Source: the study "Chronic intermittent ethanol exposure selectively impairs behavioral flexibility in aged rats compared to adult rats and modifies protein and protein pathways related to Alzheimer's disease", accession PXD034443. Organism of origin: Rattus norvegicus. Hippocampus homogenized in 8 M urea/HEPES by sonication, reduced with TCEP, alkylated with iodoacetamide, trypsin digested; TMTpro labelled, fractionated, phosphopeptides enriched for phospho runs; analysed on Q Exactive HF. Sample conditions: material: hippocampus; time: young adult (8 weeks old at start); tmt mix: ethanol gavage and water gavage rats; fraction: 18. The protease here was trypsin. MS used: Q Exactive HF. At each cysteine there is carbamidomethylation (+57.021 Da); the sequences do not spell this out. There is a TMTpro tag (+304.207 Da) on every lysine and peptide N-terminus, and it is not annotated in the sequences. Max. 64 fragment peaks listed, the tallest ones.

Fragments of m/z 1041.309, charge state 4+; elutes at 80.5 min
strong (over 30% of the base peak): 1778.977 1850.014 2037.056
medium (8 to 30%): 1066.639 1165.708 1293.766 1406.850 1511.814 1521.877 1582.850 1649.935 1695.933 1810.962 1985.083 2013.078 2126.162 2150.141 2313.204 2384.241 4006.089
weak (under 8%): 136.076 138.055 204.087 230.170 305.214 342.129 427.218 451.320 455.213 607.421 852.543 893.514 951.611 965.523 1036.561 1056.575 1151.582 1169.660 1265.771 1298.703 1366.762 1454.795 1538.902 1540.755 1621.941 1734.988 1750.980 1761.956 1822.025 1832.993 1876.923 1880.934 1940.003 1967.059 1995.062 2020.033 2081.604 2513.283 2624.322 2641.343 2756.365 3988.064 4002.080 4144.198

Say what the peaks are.
451.32: y1 +K
607.42: y2 +R
893.51: y5 +NGD
1056.58: y6 +Y
1169.66: y7 +I
1298.70: y8 +E
1454.80: y10 +GV
1511.81: y11 +G
1582.85: y12 +A
1695.93: y13 +I
1810.96: y14 +D
1940.00: y15 +E
2037.06: y16 +P
2150.14: y17 +L
2313.20: y18 +Y
2384.24: y19 +A
2513.28: y20 +E
2641.34: y21 +Q
2756.37: y22 +D
852.54: b2 +KD
951.61: b3 +V
1066.64: b4 +D
1165.71: b5 +V
1293.77: b6 +Q
1406.85: b7 +I
1521.88: b8 +D
1649.94: b9 +Q
1778.98: b10 +E
1850.01: b11 +A
2013.08: b12 +Y
2126.16: b13 +L
2020.03: y16-NH3
2624.32: y21-NH3
1761.96: b10-NH3
1832.99: b11-NH3
1995.06: b12-H2O
1265.77: a6
1621.94: a9
1750.98: a10
1822.03: a11
1985.08: a12
2081.60: prec 2+
342.13: internal PED
455.21: internal LPED
136.08: imm. Y
305.21: intact tag

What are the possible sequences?
  KDVDVQIDQEAYLPEDIAGGVEIYNGDRK, 0.99

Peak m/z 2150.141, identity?
The ion y17 accounts for m/z 2150.141: the last 17 residues (LPEDIAGGVEIYNGDRK), charge 1+.

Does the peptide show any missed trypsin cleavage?
2, namely after K1 and R28.